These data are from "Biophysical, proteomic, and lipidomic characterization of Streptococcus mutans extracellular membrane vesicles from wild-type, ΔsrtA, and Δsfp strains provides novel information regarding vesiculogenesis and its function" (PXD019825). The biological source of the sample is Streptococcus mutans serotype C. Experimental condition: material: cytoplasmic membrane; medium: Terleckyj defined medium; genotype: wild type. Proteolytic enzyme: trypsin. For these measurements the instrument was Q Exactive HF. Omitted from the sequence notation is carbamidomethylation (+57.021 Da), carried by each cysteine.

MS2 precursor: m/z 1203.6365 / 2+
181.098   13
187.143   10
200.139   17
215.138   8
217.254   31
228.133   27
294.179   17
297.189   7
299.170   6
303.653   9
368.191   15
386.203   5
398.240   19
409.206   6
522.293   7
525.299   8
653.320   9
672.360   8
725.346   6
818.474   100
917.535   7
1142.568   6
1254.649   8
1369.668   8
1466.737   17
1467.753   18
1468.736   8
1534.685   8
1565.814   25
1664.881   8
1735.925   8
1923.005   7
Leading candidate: NLASVDAAVVNNSYAVPAKIDFK
Est. probability: 0.99
Calculated monoisotopic mass: 2405.2591 Da
Precursor error: -0.3 ppm
Explained intensity: 69%
Bond coverage: 12 of 22
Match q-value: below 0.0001
Labelled peaks: {"200.139": "a2", "228.133": "b2", "294.179": "y2", "297.189": "PAK internal", "299.170": "b3", "368.191": "b4-H2O", "386.203": "b4", "409.206": "y3", "522.293": "y4", "525.299": "PAKID internal", "653.320": "b7-H2O", "725.346": "b8-NH3", "818.474": "y7", "917.535": "y8", "1466.737": "y13", "1467.753": "y13 iso1", "1565.814": "y14", "1664.881": "y15", "1735.925": "y16"}